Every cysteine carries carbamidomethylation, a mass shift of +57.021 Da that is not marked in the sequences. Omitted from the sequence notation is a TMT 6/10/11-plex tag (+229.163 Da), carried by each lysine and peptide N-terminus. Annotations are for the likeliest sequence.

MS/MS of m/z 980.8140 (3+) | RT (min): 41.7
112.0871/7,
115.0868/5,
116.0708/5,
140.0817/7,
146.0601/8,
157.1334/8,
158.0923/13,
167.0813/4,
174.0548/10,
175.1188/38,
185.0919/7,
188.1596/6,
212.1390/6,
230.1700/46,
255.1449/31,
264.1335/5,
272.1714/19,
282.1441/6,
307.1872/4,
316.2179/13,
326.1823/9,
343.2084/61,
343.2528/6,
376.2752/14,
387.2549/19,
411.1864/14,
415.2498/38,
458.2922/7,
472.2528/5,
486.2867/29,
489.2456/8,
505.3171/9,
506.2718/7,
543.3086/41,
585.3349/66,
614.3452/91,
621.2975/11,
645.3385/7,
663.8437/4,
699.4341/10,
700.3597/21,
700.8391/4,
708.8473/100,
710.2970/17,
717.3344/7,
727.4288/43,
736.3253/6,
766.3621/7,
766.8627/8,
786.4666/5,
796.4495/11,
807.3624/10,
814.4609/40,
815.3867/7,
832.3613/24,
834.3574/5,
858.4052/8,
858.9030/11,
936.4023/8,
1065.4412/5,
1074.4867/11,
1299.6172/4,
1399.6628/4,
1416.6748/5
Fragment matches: y1 175.1188 | y2 272.1714 | y3 343.2084 | y4 472.2528 | y5 585.3349 | y6 700.3597 | y7 815.3867 | y12²⁺ 708.8473 | y13²⁺ 766.3621 | y15²⁺ 858.4052 | b2 415.2498 | b3 486.2867 | b4 543.3086 | b5 614.3452 | b6 727.4288 | b7 814.4609 | y1-NH3 158.0923 | y2-NH3 255.1449 | y3-NH3 326.1823 | y12-NH3 1399.6628 | b7-H2O 796.4495 | a1 316.2179 | a2 387.2549 | a3 458.2922 | a6 699.4341 | a7 786.4666 | SP-H2O internal 167.0813 | SP internal 185.0919 | SPP-H2O internal 264.1335 | SPP internal 282.1441 | PPSE internal 411.1864 | immonium R-NH3 112.0871 | tag ion 230.1700 | y13²⁺ iso1 766.8627 | y15²⁺ iso1 858.9030
Suggested sequence: NAAGAISPPSEPSDAITCRDDLEAPR isolated at M+1 80% or other 20%
Precursor neutral mass: 2939.420 Da (M+1 peak)

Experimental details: In terms of species, the sample is from Mus musculus. Sample details: strain: C57BL/6 background; material: tibialis anterior muscle; health: mixed: healthy and Duchenne muscular dystrophy models; time: 16 weeks of age; multiplexed genotypes: wild type, mdx, mdx52 (3 mice each); fraction: IEF fraction 14. Digestion was done with trypsin. Instrument: Q Exactive, HCD.